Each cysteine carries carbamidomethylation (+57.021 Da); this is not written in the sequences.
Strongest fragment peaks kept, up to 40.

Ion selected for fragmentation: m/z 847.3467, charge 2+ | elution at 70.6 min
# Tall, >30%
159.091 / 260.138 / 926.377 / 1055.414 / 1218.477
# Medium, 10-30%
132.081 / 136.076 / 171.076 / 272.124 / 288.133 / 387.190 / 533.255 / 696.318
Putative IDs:
  TSTWYEDDYEQEK [90%]
Modifications: none
Calculated mass: 1692.6791 Da
Share of listed intensity explained: 97%
Bonds covered: 5 of 12
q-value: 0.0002
Precursor neutral mass: 1692.679 Da
Order not shown by the fragments: T1-W4, E10-K13
Peak identities:
- Imm-Y, 136.076
- Imm-W, 159.091
- b2-H2O, 171.076
- int(TW-CO), 260.138
- b3-H2O, 272.124
- int(TW), 288.133
- y3-NH3, 387.190
- y4, 533.255
- y5, 696.318
- y7, 926.377
- y8, 1055.414
- y9, 1218.477

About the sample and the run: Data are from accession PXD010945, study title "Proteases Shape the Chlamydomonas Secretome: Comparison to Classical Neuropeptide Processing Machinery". The sample derives from Chlamydomonas reinhardtii. Sample details: material: soluble secretome of mating gametes; extract: SDS-PAGE gel slice, tryptic digest. The digest was prepared with trypsin. Acquisition instrument: Orbitrap Fusion.